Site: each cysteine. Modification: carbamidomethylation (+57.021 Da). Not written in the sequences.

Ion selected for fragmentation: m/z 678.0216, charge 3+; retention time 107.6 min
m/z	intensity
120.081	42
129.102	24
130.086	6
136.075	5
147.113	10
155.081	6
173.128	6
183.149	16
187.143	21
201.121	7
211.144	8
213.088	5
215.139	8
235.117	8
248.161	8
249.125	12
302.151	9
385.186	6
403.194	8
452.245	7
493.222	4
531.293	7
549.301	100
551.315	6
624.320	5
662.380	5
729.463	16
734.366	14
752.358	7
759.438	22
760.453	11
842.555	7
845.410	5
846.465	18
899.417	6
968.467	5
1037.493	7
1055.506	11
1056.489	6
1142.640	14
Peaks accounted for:
y1 +K	147.113
y2 +T	248.161
y4 +GF	452.245
y5 +P	549.301
y6 +I	662.380
y7 +P	759.438
y8 +S	846.465
b5	624.320
b7 +GA	752.358
y1-H2O	129.102
y1-NH3	130.086
y5-H2O	531.293
b4-H2O	493.222
b7-H2O	734.366
b9-H2O	968.467
b10-H2O	1055.506
a2	249.125
PG internal	155.081
SL-CO internal	173.128
PI-CO internal	183.149
SL internal	201.121
PI internal	211.144
PH internal	235.117
PGF internal	302.151
PGFT internal	403.194
Imm-F	120.081
Match: EFPHLGAFSSLSPIPGFTK, firm, 99%
Calculated mass: 2031.0466 Da
Mass error: -1.8 ppm
Matched intensity: 75%
Backbone bonds with an ion: 9 of 18
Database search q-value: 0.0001
From protein: Malonyl-CoA decarboxylase, mitochondrial (Mlycd, Q920F5)
Location: 317-335
Organism: Rattus norvegicus
Order taken from the database: E1-L5, G6-A7, F8-L11, G16-F17

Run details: Sample: Rattus norvegicus. Enzyme used for proteolysis: trypsin. Acquisition instrument: Q Exactive.